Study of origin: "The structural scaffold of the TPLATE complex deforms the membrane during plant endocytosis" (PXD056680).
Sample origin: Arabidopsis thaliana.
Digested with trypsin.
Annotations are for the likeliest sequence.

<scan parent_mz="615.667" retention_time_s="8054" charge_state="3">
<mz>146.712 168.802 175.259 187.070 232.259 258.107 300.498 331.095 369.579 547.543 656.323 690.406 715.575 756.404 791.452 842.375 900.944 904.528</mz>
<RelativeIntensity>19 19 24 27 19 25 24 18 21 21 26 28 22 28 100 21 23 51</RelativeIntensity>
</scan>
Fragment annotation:
690.41	y(6)
791.45	y(7) +T
904.53	y(8) +L
187.07	b(2) +AD
258.11	b(3) +A
842.38	b(9)
Ranked matches:
#1 ADAAGEVVEVLTESLTLK (probable)
Modifications: none | Calculated mass: 1843.9779 Da | Explained intensity: 49% | Observed mass: 1843.979 Da | Peptide ends: one end was not made by the enzyme | Residues the ladder does not order: A1-D2, A4-E9, E13-K18